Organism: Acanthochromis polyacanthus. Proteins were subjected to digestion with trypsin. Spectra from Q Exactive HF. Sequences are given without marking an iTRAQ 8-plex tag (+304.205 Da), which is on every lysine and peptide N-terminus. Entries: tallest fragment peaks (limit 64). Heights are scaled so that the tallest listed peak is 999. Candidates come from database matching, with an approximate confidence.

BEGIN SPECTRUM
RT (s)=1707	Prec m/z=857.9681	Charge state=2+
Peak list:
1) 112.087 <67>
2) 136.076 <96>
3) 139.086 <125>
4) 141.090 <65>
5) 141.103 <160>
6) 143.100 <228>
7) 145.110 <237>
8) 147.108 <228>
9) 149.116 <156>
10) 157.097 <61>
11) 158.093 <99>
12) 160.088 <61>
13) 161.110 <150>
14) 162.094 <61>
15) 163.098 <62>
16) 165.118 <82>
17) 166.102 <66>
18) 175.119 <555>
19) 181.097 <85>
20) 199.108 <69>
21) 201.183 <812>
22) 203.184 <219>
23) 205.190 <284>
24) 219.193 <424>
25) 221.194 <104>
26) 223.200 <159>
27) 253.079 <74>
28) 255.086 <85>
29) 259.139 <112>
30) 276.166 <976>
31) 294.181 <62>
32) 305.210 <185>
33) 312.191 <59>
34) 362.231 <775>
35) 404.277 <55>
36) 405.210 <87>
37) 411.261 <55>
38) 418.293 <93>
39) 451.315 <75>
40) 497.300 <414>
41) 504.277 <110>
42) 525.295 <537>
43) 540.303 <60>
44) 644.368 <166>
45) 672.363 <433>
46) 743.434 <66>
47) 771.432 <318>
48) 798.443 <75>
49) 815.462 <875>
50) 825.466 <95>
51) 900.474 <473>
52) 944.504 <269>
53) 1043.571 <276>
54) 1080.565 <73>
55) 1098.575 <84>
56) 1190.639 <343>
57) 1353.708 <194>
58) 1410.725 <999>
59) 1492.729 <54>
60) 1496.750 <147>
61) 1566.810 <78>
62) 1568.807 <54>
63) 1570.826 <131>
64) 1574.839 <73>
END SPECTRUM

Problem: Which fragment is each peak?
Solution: imm. R-NH3 at 112.087, imm. Y at 136.076, y1-NH3 at 158.093, y1 at 175.119, PT-H2O internal at 181.097, PT internal at 199.108, y2-NH3 at 259.139, y2 at 276.166, PTI-H2O internal at 294.181, intact tag at 305.210, PTI internal at 312.191, b1 at 362.231, y3 at 405.210, PTIV internal at 411.261, a2 at 497.300, y4 at 504.277, b2 at 525.295, PTIVE internal at 540.303, a3 at 644.368, b3 at 672.363, a4 at 743.434, b4 at 771.432, y7 at 815.462, b5 at 900.474, y8 at 944.504, y9 at 1043.571, b7-H2O at 1080.565, b7 at 1098.575, y10 at 1190.639, y11 at 1353.708

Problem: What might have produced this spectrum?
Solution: GYFVEPTIVETR - almost certain, 99%

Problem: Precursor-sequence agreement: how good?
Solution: By calculation the m/z is 857.9695, which means an error of -1.6 ppm.

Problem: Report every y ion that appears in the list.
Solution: y1, y2, y3, y4, y7, y8, y9, y10 and y11.

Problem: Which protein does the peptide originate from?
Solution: Multifunctional fusion protein (A0A3Q1FNP5), residues 419 to 430 (not unique: other genes encoding it, 1).

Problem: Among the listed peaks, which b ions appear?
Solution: b1, b2, b3, b4, b5 and b7.